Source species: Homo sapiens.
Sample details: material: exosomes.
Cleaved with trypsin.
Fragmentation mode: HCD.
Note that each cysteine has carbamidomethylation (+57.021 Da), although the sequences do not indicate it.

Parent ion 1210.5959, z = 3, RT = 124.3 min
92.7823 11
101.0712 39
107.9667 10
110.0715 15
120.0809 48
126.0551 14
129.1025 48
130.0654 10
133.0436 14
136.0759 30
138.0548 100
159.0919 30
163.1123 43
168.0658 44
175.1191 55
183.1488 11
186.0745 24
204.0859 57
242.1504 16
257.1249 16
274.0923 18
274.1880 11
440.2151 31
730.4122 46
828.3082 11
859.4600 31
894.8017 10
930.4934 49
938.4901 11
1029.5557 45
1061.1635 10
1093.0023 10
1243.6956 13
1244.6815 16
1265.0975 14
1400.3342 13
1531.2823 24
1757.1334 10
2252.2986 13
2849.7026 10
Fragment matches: 175.1191 y1 +R | 274.1880 y2 +V | 730.4122 y6 | 859.4600 y7 +E | 930.4934 y8 +A | 1029.5557 y9 +V | 1243.6956 y11 +TI | 257.1249 b2 +QQ | 101.0712 a1 | 120.0809 immonium F | 133.0436 immonium C(cam) | 159.0919 immonium W
Potential peptides: {"QQSACIGGPPNACLDQLQNWFTIVAESLQQVR selected as M+1": "80%"}
Observed mass: 3628.766 Da (M+1 peak)